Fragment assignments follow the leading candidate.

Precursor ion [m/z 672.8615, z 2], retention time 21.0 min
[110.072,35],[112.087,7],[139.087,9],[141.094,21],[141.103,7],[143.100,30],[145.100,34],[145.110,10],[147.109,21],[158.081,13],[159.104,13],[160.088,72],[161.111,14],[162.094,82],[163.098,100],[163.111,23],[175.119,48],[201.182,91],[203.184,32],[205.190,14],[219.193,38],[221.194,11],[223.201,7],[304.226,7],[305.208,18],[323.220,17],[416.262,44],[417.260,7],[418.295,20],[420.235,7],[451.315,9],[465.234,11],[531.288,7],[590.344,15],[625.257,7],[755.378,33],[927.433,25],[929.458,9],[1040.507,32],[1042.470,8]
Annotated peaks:
  175.119 y1 +R
  416.262 y3 +LQ
  531.288 y4 +D
  755.378 y6 +SH
  927.433 y8 +GD
  418.295 b1 +[+304.2054]-L
  590.344 b3 +GD
  929.458 b6 +SHD
  465.234 b6 2+
  110.072 Imm-H
  112.087 Imm-R-NH3
Top hit: [+304.2054]-LGDSHDLQR
Certainty: 99%
Calculated mass: 1343.7100 Da
Precursor error: -1.2 ppm
Cleavages seen: 5 of 8
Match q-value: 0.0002
Taxon: Homo sapiens
Precursor neutral mass: 1343.708 Da
Order not fixed by the main ion series: G2-D3, S4-H5, L7-Q8

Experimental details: The sample was obtained from Homo sapiens. The proteins had been digested by trypsin. Spectrometer: Q Exactive.